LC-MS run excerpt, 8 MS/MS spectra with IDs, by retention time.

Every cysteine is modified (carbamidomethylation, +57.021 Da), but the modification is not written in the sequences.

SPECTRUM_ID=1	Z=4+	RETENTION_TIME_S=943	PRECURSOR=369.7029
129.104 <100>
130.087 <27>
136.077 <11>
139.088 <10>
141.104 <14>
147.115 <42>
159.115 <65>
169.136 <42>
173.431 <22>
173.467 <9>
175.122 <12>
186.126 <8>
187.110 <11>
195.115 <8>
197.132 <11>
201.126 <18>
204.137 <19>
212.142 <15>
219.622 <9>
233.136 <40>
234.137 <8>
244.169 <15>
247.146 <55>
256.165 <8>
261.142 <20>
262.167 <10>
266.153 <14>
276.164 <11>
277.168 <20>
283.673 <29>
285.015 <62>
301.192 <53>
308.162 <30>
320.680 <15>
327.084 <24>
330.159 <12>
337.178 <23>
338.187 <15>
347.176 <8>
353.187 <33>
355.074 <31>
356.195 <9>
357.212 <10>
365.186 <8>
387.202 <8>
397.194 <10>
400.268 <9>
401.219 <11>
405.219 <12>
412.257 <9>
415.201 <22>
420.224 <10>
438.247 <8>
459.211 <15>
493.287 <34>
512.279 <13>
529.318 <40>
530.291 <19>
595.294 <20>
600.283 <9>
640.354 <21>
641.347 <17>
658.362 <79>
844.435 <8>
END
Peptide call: KM(+15.99)KDLSVEERPK 0.90
Formula: C62H110N18O21S
Backbone bonds with an ion: 5 of 11
From protein: Phenylalanine--tRNA ligase alpha subunit (pheS, Q8RHB4)
Fragment matches: 147.12 [y1+ +K]; 244.17 [y2+ +P]; 400.27 [y3+ +R]; 529.32 [y4+ +E]; 658.36 [y5+ +E]; 129.10 [y1-H2O+]; 130.09 [y1-NH3+]; 640.35 [y5-H2O+]; 320.68 [y5-H2O++]; 212.14 [b2-CH4SO+]; 401.22 [b7-NH3++]; 415.20 [internal-EER]

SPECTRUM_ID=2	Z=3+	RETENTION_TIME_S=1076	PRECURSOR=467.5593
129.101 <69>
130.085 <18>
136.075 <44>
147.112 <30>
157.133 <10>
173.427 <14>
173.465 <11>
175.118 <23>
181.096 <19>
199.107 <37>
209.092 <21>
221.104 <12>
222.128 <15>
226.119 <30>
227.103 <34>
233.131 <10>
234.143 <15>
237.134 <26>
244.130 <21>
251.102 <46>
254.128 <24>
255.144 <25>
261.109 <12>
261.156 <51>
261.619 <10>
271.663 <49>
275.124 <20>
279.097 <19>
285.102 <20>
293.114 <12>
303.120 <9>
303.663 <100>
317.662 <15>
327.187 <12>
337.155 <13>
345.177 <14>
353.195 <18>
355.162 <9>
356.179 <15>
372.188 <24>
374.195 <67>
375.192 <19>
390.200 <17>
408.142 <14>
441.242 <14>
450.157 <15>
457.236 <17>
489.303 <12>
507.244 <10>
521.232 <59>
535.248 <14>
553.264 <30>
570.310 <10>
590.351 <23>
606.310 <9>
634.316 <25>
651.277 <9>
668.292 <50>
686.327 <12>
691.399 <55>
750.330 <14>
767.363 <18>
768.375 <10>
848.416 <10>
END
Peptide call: VHHM(+15.99)IVDYENK 0.99
Formula: C61H93N17O19S
Backbone bonds with an ion: 9 of 10
From protein: ROK family protein (xylR, D5RDU4)
Fragment matches: 147.11 [y1+ +K]; 261.16 [y2+ +N]; 390.20 [y3+ +E]; 553.26 [y4+ +Y]; 668.29 [y5+ +D]; 767.36 [y6+ +V]; 237.13 [b2+ +VH]; 374.20 [b3+ +H]; 521.23 [b4+ +M(+15.99)]; 634.32 [b5+ +I]; 317.66 [b5++]; 848.42 [b7+ +VD]; 129.10 [y1-H2O+]; 130.09 [y1-NH3+]; 244.13 [y2-NH3+]; 372.19 [y3-H2O+]; 535.25 [y4-H2O+]; 750.33 [y6-NH3+]; 356.18 [b3-H2O+]; 457.24 [b4-CH4SO+]; 408.14 [internal-DYE]; 136.08 [imm(Y)]

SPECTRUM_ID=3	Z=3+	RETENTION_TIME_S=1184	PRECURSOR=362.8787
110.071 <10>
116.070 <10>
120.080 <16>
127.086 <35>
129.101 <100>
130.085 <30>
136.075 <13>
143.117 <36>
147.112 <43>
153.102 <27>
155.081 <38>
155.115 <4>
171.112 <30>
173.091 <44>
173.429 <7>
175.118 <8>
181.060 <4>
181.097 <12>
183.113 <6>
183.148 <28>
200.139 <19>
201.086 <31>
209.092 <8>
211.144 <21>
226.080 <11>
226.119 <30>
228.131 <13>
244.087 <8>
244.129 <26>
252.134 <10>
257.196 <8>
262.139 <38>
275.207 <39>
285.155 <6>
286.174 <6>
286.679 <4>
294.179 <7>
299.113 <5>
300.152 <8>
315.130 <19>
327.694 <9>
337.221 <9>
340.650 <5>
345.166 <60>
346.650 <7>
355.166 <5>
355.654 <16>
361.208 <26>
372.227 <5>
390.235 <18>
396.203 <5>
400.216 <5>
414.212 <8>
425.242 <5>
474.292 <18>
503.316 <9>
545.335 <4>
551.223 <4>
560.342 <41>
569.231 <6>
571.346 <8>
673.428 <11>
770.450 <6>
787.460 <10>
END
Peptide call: VAENIGLDKK 0.99
Formula: C47H83N13O16
Backbone bonds with an ion: 8 of 9
From protein: HipA domain protein (HMPREF0397_1250, D5RDG5)
Fragment matches: 147.11 [y1+ +K]; 275.21 [y2+ +K]; 390.24 [y3+ +D]; 503.32 [y4+ +L]; 560.34 [y5+ +G]; 673.43 [y6+ +I]; 337.22 [y6++]; 787.46 [y7+ +N]; 171.11 [b2+ +VA]; 300.15 [b3+ +E]; 129.10 [y1-H2O+]; 130.09 [y1-NH3+]; 257.20 [y2-H2O+]; 372.23 [y3-H2O+]; 770.45 [y7-NH3+]; 153.10 [b2-H2O+]; 143.12 [a2+]; 285.16 [internal-NIG]; 315.13 [internal-AEN]

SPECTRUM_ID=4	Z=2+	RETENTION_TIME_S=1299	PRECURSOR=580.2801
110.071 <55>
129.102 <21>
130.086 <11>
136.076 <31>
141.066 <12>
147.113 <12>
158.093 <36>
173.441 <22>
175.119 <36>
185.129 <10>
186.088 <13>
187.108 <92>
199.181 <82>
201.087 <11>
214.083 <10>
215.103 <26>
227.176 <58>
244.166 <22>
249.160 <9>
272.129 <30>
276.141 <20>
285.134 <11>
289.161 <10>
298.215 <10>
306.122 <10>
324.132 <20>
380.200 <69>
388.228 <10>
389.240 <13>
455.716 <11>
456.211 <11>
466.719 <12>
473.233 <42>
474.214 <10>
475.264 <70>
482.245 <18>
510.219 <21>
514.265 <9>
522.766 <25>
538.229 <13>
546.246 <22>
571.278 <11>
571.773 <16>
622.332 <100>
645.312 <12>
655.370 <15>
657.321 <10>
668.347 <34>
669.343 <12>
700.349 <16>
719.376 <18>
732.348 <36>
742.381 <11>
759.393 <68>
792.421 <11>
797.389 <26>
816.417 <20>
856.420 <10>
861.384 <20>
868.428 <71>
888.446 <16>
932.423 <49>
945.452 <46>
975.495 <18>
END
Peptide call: DVGEHFSVNR 0.99
Formula: C49H74N16O17
Backbone bonds with an ion: 9 of 9
From protein: Tyrosine--tRNA ligase (tyrS, Q8RH57)
Fragment matches: 175.12 [y1+ +R]; 289.16 [y2+ +N]; 388.23 [y3+ +V]; 475.26 [y4+ +S]; 622.33 [y5+ +F]; 759.39 [y6+ +H]; 380.20 [y6++]; 888.45 [y7+ +E]; 945.45 [y8+ +G]; 473.23 [y8++]; 522.77 [y9++ +V]; 215.10 [b2+ +DV]; 272.13 [b3+ +G]; 538.23 [b5+ +EH]; 158.09 [y1-NH3+]; 187.11 [a2+]; 571.28 [p-H2O++]; 571.77 [p-NH3++]; 285.13 [internal-HF]; 306.12 [internal-GEH-H2O]; 324.13 [internal-GEH]; 110.07 [imm(H)]

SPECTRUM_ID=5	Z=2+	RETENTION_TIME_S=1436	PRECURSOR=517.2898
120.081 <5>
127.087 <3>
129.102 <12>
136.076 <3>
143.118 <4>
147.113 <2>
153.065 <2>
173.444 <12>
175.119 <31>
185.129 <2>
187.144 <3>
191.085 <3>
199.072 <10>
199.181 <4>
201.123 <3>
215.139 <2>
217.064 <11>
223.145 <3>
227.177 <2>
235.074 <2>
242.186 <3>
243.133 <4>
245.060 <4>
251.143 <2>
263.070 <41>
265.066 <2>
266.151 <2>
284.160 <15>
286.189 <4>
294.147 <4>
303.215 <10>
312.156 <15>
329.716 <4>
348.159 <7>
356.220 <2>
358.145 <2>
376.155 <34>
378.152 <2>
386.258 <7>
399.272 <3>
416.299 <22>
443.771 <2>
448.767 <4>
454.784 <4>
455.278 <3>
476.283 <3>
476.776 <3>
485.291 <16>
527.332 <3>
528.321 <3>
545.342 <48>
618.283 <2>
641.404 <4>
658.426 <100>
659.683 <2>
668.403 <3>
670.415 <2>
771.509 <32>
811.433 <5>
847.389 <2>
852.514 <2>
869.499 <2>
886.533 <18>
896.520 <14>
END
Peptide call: M(+15.99)DILEIKR 0.99
Formula: C44H80N12O14S
Backbone bonds with an ion: 7 of 7
From protein: Peptide chain release factor 2 (prfB, A0AAX3MCE1)
Fragment matches: 175.12 [y1+ +R]; 303.22 [y2+ +K]; 416.30 [y3+ +I]; 545.34 [y4+ +E]; 658.43 [y5+ +L]; 329.72 [y5++]; 771.51 [y6+ +I]; 386.26 [y6++]; 886.53 [y7+ +D]; 443.77 [y7++]; 263.07 [b2+ +M(+15.99)D]; 376.16 [b3+ +I]; 618.28 [b5+ +LE]; 286.19 [y2-NH3+]; 399.27 [y3-NH3+]; 527.33 [y4-H2O+]; 641.40 [y5-NH3+]; 199.07 [b2-CH4SO+]; 245.06 [b2-H2O+]; 312.16 [b3-CH4SO+]; 358.15 [b3-H2O+]; 235.07 [a2+]; 348.16 [a3+]; 485.29 [p-CH4SO++]; 199.18 [internal-IL-CO]; 215.14 [internal-LE-CO]; 227.18 [internal-IL]; 242.19 [internal-IK]; 243.13 [internal-LE]; 356.22 [internal-ILE]

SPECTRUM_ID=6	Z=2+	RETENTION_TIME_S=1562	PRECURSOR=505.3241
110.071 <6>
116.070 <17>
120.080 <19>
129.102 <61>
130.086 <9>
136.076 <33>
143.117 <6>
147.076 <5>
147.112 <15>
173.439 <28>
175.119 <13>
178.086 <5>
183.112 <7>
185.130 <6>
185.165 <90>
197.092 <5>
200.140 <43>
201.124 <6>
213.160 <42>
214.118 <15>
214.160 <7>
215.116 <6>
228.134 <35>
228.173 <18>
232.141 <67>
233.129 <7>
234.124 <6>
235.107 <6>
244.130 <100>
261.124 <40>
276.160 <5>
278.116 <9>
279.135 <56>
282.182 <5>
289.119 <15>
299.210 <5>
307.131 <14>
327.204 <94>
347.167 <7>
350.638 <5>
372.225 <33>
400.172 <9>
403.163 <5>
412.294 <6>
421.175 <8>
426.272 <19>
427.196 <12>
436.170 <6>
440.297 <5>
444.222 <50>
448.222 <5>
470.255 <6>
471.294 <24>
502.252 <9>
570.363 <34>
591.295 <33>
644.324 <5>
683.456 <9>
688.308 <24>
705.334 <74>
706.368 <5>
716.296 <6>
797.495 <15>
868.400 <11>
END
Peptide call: IVNIVVKPQ 0.99
Formula: C47H84N12O12
Backbone bonds with an ion: 7 of 8
From protein: Leucine--tRNA ligase (leuS, Q8RIQ3)
Fragment matches: 147.08 [y1+ +Q]; 244.13 [y2+ +P]; 372.23 [y3+ +K]; 471.29 [y4+ +V]; 570.36 [y5+ +V]; 797.50 [y7+ +NI]; 213.16 [b2+ +IV]; 327.20 [b3+ +N]; 185.17 [a2+]; 299.21 [a3+]; 426.27 [internal-VNIV]

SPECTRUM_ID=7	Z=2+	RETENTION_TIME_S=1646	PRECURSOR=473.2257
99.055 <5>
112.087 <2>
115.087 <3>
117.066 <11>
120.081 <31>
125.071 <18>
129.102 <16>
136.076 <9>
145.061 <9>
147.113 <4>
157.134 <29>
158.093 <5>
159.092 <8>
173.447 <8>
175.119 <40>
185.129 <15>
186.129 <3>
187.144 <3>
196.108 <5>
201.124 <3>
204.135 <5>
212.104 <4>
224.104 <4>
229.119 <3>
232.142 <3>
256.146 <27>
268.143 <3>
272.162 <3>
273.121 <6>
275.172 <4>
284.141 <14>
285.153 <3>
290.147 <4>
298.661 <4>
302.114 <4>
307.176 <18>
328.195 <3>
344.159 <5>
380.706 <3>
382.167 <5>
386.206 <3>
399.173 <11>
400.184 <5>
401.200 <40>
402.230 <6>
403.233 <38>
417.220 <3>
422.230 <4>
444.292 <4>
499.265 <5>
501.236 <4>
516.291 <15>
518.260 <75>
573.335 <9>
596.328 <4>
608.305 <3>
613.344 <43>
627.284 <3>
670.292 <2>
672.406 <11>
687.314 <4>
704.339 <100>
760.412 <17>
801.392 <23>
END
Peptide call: GSPWDLDR 0.99
Formula: C41H60N12O14
Backbone bonds with an ion: 6 of 7
From protein: Glucose-1-phosphate adenylyltransferase (glgC, Q8RF63)
Fragment matches: 175.12 [y1+ +R]; 290.15 [y2+ +D]; 403.23 [y3+ +L]; 518.26 [y4+ +D]; 704.34 [y5+ +W]; 801.39 [y6+ +P]; 401.20 [y6++]; 145.06 [b2+ +GS]; 158.09 [y1-NH3+]; 273.12 [y2-NH3+]; 386.21 [y3-NH3+]; 501.24 [y4-NH3+]; 687.31 [y5-NH3+]; 344.16 [y5-NH3++]; 224.10 [b3-H2O+]; 117.07 [a2+]; 201.12 [internal-DL-CO]; 229.12 [internal-DL]; 256.15 [internal-PW-CO]; 284.14 [internal-PW]; 302.11 [internal-WD]; 627.28 [internal-PWDLD]; 112.09 [imm(R-NH3)]; 159.09 [imm(W)]
Probably mixed in: TGIVEVIGR, charge 2, m/z 472.28; its peaks: 232.14 [y2+]; 272.16 [b3+]; 444.29 [y4+]; 573.34 [y5+]; 672.41 [y6+]

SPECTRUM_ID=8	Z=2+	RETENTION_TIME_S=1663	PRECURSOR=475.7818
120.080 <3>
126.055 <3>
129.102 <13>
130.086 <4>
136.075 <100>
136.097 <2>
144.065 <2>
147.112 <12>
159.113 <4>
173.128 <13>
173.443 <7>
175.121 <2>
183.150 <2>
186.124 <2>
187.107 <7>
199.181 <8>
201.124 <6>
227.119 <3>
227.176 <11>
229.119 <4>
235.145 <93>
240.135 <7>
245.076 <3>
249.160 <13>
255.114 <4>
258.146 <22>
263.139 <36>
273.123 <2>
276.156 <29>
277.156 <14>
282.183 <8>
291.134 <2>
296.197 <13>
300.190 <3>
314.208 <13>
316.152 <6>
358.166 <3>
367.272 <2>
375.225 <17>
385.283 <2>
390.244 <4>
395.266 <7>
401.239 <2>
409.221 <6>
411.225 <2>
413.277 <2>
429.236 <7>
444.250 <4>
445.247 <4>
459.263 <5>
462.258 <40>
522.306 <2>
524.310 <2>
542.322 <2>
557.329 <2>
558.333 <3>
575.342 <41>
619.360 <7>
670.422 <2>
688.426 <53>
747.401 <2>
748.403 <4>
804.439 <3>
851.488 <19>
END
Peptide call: VYILSVEK 0.99
Formula: C45H75N9O13
Backbone bonds with an ion: 7 of 7
From protein: Transcription termination/antitermination protein NusA (nusA, D5RDJ3)
Fragment matches: 147.11 [y1+ +K]; 276.16 [y2+ +E]; 375.23 [y3+ +V]; 462.26 [y4+ +S]; 575.34 [y5+ +L]; 688.43 [y6+ +I]; 851.49 [y7+ +Y]; 263.14 [b2+ +VY]; 129.10 [y1-H2O+]; 130.09 [y1-NH3+]; 258.15 [y2-H2O+]; 444.25 [y4-H2O+]; 557.33 [y5-H2O+]; 558.33 [b5-H2O+]; 235.15 [a2+]; 159.11 [internal-SV-CO]; 173.13 [internal-LS-CO]; 187.11 [internal-SV]; 199.18 [internal-IL-CO]; 201.12 [internal-LS]; 227.18 [internal-IL]; 229.12 [internal-VE]; 249.16 [internal-YI-CO]; 277.16 [internal-YI]; 282.18 [internal-LSV-H2O]; 296.20 [internal-ILS-H2O]; 300.19 [internal-LSV]; 314.21 [internal-ILS]; 316.15 [internal-SVE]; 413.28 [internal-ILSV]; 429.24 [internal-LSVE]; 136.08 [imm(Y)]

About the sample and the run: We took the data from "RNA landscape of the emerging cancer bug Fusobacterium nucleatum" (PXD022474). The biological material was derived from Fusobacterium nucleatum subsp. nucleatum ATCC 23726. Proteins alkylated, acetone precipitated and trypsin digested; peptides desalted and analysed by nano LC-MS/MS on an Orbitrap Fusion with PicoView ion source. Experimental condition: strain: ATCC 23726. Peptides were generated by digestion with trypsin. Acquired on Orbitrap Fusion with HCD.